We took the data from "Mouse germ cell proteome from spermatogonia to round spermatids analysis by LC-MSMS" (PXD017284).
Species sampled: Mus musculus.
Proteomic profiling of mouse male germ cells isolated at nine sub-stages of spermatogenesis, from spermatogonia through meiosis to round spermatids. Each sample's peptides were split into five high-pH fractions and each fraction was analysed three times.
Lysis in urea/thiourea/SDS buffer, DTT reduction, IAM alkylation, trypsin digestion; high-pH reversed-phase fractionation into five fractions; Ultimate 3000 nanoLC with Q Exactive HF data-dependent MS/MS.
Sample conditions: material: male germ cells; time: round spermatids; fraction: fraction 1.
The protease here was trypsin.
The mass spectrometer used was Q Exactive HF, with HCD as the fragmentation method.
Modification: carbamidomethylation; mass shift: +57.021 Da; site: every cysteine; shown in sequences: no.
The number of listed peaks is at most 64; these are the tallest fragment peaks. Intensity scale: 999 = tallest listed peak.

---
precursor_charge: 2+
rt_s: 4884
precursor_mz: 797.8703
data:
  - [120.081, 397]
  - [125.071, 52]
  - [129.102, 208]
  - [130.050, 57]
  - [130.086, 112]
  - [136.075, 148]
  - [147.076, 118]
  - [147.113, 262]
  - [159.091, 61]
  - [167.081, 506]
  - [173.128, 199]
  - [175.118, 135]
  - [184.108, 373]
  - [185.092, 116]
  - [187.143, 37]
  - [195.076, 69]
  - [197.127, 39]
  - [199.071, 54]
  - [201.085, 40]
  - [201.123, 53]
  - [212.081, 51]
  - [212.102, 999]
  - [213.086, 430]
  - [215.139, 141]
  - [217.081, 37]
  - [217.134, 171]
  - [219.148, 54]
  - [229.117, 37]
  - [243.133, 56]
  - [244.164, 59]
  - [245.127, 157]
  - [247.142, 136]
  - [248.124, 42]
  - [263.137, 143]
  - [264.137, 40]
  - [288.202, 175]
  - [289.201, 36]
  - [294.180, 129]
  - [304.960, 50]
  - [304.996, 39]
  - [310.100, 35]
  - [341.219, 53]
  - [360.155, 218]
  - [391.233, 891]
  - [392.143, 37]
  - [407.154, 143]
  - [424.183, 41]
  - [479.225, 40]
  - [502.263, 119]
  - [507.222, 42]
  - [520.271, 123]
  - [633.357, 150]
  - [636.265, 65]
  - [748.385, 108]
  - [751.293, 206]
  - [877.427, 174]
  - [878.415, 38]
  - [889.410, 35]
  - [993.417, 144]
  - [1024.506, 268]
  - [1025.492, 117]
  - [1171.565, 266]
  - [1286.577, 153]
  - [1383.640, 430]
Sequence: PNPDFFEDLEPFK (secure)
Modifications: none; Formula: C76H103N15O23; Theoretical neutral mass: 1593.7351 Da; Precursor error: -5.7 ppm; Precursor neutral mass: 1593.726 Da; Termini: one end was not made by the enzyme; Order not shown by the fragments: P1-N2
Interpreted peaks:
- 120.081: immonium F
- 129.102: y(1)-18
- 130.086: y(1)-17
- 147.113: y(1)
- 184.108: a(2)
- 185.092: int. PD-28
- 195.076: b(2)-17
- 201.123: int. DL-28
- 212.102: b(2)
- 213.086: int. PD
- 215.139: int. LE-28
- 217.134: int. PF-28
- 229.117: int. DL
- 243.133: int. LE
- 245.127: int. PF
- 294.180: y(2)
- 360.155: int. PDF
- 391.233: y(3)
- 392.143: int. FED
- 407.154: b(4)-17
- 424.183: b(4)
- 502.263: y(4)-18
- 507.222: int. PDFF
- 520.271: y(4)
- 633.357: y(5)
- 636.265: int. PDFFE
- 748.385: y(6)
- 751.293: int. PDFFED
- 877.427: y(7)
- 1024.506: y(8)
- 1171.565: y(9)
- 1286.577: y(10)
- 1383.640: y(11)